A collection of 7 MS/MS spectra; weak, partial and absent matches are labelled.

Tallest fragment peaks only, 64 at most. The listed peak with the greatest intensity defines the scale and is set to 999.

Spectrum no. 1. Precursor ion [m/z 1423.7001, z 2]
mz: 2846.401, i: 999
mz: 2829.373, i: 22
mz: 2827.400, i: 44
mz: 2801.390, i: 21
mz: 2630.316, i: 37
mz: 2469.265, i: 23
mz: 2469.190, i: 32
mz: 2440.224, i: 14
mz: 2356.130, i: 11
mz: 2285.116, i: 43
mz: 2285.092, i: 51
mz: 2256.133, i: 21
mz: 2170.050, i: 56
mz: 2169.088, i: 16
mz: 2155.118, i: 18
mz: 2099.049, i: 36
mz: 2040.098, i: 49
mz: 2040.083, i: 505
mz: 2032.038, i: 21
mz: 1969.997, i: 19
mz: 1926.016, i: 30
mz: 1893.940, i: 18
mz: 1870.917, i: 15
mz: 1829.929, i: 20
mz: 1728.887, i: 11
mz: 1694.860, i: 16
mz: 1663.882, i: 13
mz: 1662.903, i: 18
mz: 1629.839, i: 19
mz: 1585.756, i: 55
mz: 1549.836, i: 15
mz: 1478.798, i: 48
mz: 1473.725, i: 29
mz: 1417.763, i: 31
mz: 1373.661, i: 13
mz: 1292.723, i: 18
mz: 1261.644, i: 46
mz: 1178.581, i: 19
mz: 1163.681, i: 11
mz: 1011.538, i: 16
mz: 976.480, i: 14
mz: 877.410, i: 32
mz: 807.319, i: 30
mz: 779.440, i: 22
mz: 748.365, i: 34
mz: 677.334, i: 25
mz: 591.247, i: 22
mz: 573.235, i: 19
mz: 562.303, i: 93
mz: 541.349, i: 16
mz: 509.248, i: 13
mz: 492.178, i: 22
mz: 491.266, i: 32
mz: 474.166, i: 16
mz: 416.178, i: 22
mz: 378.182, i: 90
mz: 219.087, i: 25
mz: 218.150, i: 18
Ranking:
1. SESGMVTDPITVRPDATLVEADALC(+57.02)AK (0.99)
Calculated mass: 2845.3838 Da; Bonds covered: 18 of 26
Peak annotations: 218.150 y2, 378.182 y3, 474.166 b5-H2O, 491.266 y4, 492.178 b5, 562.303 y5, 573.235 b6-H2O, 591.247 b6, 677.334 y6, 748.365 y7, 807.319 b8, 877.410 y8, 976.480 y9, 1011.538 y19-H2O^2+, 1178.581 b23^2+, 1261.644 y12, 1373.661 b13, 1473.725 y14, 1585.756 b15, 1629.839 y15, 1728.887 y16, 1829.929 y17, 1870.917 b18, 1926.016 y18-NH3, 1969.997 b19, 2040.083 y19, 2099.049 b20, 2155.118 y20, 2170.050 b21, 2256.133 y21, 2285.092 b22, 2356.130 b23, 2469.190 b24, 2469.265 y23-NH3, 2630.316 y25, 2846.401 parent

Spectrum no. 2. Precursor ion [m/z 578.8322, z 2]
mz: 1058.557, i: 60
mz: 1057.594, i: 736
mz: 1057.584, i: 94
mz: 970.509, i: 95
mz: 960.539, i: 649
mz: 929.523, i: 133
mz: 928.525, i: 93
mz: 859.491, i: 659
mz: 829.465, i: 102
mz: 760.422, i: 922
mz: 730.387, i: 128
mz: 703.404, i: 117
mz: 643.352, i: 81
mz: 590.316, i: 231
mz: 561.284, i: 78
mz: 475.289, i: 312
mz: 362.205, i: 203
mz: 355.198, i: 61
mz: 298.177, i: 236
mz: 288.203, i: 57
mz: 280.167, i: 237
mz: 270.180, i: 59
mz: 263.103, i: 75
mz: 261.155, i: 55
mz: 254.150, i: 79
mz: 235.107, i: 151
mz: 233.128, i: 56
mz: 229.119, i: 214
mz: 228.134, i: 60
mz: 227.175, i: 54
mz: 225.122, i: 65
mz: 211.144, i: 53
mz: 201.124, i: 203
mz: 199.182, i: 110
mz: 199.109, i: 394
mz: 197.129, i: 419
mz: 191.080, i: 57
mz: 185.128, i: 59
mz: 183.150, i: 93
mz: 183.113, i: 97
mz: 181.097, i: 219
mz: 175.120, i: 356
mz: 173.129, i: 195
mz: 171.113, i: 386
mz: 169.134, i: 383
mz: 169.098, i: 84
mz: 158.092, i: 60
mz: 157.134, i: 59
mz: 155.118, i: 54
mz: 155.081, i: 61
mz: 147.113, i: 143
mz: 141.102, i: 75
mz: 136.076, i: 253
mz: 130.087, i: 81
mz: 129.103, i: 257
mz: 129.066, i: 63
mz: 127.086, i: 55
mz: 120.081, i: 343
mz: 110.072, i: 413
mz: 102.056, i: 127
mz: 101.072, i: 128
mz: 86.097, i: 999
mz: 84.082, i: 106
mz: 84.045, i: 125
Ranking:
1. VPTVGIDIGGTK (0.99)
Calculated mass: 1155.6499 Da; Bonds covered: 9 of 11
Peak annotations: 84.082 imm(K-NH3), 86.097 imm(L/I), 129.103 y1-H2O, 130.087 y1-NH3, 147.113 y1, 169.134 a2, 171.113 int. GI, 173.129 int. TV-CO, 181.097 int. PT-H2O, 183.113 int. TV-H2O, 197.129 b2, 199.109 int. PT, 201.124 int. TV, 228.134 int. IGG, 229.119 int. ID, 270.180 a3, 280.167 b3-H2O, 298.177 b3, 355.198 int. PTVG, 362.205 y4, 475.289 y5, 590.316 y6, 703.404 y7, 760.422 y8, 859.491 y9, 960.539 y10, 1057.584 y11

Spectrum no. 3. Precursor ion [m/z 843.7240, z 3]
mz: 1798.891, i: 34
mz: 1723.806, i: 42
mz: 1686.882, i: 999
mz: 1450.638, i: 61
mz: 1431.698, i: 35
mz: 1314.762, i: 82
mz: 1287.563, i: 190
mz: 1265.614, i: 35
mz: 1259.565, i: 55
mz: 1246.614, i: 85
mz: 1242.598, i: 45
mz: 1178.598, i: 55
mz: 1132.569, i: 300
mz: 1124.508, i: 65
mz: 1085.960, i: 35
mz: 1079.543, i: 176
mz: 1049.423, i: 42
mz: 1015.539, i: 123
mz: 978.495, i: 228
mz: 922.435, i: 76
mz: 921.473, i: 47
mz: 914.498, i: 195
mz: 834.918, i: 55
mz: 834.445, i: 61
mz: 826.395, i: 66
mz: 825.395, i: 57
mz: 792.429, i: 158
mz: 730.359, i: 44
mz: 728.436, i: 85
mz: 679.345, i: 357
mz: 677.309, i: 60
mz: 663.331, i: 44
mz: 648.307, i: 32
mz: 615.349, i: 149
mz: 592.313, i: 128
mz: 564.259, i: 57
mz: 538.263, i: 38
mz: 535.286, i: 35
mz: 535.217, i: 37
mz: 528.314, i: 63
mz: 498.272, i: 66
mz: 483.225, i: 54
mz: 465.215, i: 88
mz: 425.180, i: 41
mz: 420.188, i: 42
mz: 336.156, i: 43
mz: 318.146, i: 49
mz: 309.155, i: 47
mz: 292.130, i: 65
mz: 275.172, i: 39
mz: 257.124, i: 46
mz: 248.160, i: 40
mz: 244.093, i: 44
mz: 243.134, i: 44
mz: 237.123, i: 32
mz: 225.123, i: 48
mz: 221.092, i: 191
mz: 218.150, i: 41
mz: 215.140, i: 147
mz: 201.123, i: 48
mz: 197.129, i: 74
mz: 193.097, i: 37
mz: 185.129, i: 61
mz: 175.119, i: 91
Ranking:
1. YGAQDISAHESGAYTGEISGGM(+15.99)LAK (0.99)
Calculated mass: 2528.1489 Da; Bonds covered: 14 of 24
Peak annotations: 193.097 a2, 201.123 y2-NH3, 218.150 y2, 221.092 b2, 257.124 int. GAQ, 292.130 b3, 318.146 int. AYT-H2O, 336.156 int. AYT, 420.188 b4, 425.180 int. SAHE, 528.314 y6-CH4SO, 535.217 b5, 535.286 y5, 592.313 y6, 615.349 y7-CH4SO, 679.345 y7, 728.436 y8-CH4SO, 792.429 y8, 914.498 y10-CH4SO, 921.473 y9, 978.495 y10, 1015.539 y11-CH4SO, 1079.543 y11, 1242.598 y12, 1259.565 a13, 1287.563 b13, 1450.638 b14, 1723.806 y17

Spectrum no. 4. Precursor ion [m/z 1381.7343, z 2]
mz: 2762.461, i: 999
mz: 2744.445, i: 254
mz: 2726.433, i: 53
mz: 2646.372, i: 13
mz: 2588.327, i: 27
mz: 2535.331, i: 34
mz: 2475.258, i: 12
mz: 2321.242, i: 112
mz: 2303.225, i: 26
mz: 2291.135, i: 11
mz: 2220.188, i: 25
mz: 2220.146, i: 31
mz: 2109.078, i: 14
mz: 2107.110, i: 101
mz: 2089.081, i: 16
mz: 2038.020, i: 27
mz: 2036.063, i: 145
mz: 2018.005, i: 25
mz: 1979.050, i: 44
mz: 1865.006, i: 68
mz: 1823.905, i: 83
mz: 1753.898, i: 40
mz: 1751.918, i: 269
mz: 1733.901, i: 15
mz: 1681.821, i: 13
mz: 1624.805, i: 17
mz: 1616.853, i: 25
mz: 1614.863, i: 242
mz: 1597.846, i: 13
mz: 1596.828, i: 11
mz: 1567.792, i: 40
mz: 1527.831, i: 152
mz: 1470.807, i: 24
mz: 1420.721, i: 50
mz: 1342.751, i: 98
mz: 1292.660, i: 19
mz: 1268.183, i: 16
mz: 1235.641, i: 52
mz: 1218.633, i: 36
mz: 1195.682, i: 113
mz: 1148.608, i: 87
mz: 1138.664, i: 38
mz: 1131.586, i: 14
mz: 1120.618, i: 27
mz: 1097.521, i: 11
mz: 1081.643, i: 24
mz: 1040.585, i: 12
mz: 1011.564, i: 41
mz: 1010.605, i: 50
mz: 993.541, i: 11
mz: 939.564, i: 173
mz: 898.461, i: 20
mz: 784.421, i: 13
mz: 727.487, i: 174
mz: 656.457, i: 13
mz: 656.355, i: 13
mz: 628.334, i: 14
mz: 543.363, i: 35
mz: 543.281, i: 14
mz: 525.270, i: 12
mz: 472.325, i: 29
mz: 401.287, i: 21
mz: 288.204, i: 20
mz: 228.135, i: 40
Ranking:
1. VQVDTLAGNLHSGQFGGAAPDALAALIR (0.99)
Calculated mass: 2761.4511 Da; Bonds covered: 24 of 27
Peak annotations: 228.135 b2, 288.204 y2, 401.287 y3, 472.325 y4, 525.270 b5-H2O, 543.281 b5, 543.363 y5, 656.355 b6, 727.487 y7, 784.421 b8, 898.461 b9, 939.564 y9, 993.541 b10-H2O, 1010.605 y10, 1081.643 y11, 1120.618 a11, 1131.586 b11-NH3, 1138.664 y12, 1148.608 b11, 1195.682 y13, 1218.633 y25^2+, 1235.641 b12, 1268.183 y26^2+, 1292.660 b13, 1342.751 y14, 1420.721 b14, 1470.807 y15, 1527.831 y16, 1567.792 b15, 1597.846 y17-NH3, 1614.863 y17, 1624.805 b16, 1681.821 b17, 1733.901 y18-H2O, 1751.918 y18, 1823.905 b19, 1865.006 y19, 1979.050 y20, 2036.063 y21, 2089.081 y22-H2O, 2107.110 y22, 2220.188 y23, 2291.135 b24, 2303.225 y24-H2O, 2321.242 y24, 2475.258 b26, 2535.331 y26, 2588.327 b27, 2646.372 y27-NH3, 2762.461 parent

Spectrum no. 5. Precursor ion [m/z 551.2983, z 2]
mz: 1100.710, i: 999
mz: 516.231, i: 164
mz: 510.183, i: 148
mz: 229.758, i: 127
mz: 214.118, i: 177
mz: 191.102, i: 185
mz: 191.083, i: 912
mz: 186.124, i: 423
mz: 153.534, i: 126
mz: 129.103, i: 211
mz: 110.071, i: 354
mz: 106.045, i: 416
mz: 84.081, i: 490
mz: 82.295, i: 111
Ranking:
1. KGSPQGLAESK (0.60)
Peak annotations: 84.081 imm(K-NH3), 129.103 y1-H2O, 186.124 b2

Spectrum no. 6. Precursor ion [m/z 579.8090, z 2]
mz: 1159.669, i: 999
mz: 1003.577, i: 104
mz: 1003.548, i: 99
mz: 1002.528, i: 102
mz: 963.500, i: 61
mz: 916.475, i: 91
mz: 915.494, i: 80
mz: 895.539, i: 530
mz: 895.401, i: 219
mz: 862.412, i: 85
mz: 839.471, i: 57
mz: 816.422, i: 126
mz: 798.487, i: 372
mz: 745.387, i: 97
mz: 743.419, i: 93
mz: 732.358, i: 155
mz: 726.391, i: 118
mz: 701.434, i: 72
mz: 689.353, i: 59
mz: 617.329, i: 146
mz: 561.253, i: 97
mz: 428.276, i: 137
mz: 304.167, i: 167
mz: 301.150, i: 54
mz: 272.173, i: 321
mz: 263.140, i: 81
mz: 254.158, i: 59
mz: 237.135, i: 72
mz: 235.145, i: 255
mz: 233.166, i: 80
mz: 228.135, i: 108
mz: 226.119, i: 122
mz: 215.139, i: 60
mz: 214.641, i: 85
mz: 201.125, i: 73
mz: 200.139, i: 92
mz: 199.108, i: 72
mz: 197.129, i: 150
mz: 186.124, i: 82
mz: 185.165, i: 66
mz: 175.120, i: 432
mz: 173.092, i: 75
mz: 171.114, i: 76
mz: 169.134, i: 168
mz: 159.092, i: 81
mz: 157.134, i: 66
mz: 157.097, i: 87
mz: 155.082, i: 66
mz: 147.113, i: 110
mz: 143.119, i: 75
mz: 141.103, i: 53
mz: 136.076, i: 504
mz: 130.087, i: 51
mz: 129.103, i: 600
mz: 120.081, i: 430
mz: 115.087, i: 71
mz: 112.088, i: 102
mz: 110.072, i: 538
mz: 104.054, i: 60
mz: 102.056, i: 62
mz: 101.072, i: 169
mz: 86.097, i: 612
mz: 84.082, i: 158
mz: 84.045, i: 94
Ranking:
1. TAQLALEAADR (0.90)
Calculated mass: 1157.6041 Da; Bonds covered: 4 of 10
Peak annotations: 84.045 imm(E-H2O), 86.097 imm(L/I), 101.072 imm(Q), 102.056 imm(E), 112.088 imm(R-NH3), 155.082 b2-H2O, 173.092 b2, 175.120 y1, 301.150 b3, 745.387 y7

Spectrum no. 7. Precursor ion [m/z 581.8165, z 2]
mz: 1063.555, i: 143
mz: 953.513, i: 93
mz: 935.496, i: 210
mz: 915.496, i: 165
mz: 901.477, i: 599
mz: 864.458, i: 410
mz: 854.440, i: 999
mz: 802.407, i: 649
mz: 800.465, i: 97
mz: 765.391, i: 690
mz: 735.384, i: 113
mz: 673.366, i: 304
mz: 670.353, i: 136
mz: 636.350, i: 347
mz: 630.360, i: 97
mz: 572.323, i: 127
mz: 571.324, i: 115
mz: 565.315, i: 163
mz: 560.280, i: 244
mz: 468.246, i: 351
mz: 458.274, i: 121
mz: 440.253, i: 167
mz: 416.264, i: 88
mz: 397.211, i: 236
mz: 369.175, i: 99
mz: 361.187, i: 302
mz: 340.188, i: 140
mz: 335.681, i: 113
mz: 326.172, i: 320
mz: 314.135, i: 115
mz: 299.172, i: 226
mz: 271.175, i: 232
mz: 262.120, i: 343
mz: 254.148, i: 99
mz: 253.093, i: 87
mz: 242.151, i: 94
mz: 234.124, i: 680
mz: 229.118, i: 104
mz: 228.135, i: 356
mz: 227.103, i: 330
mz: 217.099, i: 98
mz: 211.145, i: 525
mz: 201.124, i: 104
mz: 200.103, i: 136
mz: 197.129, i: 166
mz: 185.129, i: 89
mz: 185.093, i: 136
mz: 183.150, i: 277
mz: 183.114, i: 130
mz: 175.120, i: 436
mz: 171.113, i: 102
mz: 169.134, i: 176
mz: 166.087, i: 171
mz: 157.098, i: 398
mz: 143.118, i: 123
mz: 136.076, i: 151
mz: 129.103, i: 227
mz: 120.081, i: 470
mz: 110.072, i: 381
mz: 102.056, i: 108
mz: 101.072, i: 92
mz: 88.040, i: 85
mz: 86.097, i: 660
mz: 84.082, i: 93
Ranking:
1. VGAAVEAAFTAR (0.99)
Calculated mass: 1161.6142 Da; Bonds covered: 8 of 11
Peak annotations: 102.056 imm(E), 120.081 imm(F), 129.103 a2, 157.098 b2, 175.120 y1, 200.103 int. GAA, 228.135 b3, 242.151 int. AAV, 271.175 a4, 299.172 b4, 565.315 y5, 636.350 y6, 765.391 y7, 864.458 y8, 935.496 y9, 1063.555 y11

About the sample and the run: The sample derives from Streptomyces rimosus subsp. rimosus. The protease used was trypsin. Instrument | Q Exactive HF. Where isotope peaks gave a fragment's charge, it was converted to its singly charged m/z.